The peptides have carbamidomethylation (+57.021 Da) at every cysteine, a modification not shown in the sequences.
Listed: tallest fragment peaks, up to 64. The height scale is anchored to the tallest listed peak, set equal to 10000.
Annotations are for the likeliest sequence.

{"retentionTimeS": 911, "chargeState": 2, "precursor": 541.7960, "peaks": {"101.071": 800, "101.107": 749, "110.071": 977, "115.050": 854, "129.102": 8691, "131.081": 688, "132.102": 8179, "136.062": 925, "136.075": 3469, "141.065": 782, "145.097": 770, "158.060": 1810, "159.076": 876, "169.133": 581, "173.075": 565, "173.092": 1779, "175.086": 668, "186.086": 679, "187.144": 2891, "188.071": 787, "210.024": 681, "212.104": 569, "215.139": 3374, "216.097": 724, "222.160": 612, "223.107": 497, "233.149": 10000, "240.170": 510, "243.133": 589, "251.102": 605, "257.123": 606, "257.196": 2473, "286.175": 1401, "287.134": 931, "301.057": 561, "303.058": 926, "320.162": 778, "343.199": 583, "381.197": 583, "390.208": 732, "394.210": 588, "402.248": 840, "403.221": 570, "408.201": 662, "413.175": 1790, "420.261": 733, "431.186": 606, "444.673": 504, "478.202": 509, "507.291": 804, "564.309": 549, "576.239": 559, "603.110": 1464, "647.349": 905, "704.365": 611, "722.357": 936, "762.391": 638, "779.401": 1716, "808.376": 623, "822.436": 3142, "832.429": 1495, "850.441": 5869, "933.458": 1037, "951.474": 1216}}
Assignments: 233.149 -> y2; 132.102 -> y1; 850.441 -> b9; 136.075 -> immonium Y; 215.139 -> y2-H2O; 257.196 -> b2; 173.092 -> internal-AT; 779.401 -> b8; 832.429 -> b9-H2O; 286.175 -> y3-H2O; 287.134 -> internal-TGGA; 647.349 -> b6-H2O; 159.076 -> internal-GT; 115.050 -> internal-GG; 402.248 -> b3-H2O; 507.291 -> b4; 141.065 -> internal-GT-H2O; 145.097 -> internal-AT-CO; 101.107 -> a1; 420.261 -> b3; 390.208 -> b8^2+; 216.097 -> internal-GTG; 131.081 -> internal-GT-CO; 186.086 -> internal-GGA; 808.376 -> y9-H2O; 704.365 -> b7-H2O; 251.102 -> internal-YS; 343.199 -> y4-H2O; 381.197 -> b8-H2O^2+; 564.309 -> b5; 240.170 -> b2-NH3; 223.107 -> internal-YS-CO
Putative peptide: KKYSGTGGATL
Chance of being right: 0.99
Mods: none
Precursor mass error: +0.6 ppm
Explained intensity: 59%
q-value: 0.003
From protein: Putative 2C-like protein phosphatase (PA4673.14, C6JW52)
Protein's organism: Pseudomonas aeruginosa
Measured neutral mass: 1081.577 Da
Peptide ends: one end was not made by the enzyme
Order taken from the database: T6-G8

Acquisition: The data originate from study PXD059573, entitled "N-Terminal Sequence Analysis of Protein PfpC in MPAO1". Sample: Pseudomonas aeruginosa PAO1. A Coomassie-stained gel band of the protein PfpC from Pseudomonas aeruginosa MPAO1 was digested in-gel and analysed by LC-MS/MS. The aim was to map its N-terminal sequence and detect its degradation. Conditions of this sample: strain: MPAO1; extract: in-gel protease digest. Cleaved with chymotrypsin. Mass spectrometer: Q Exactive HF.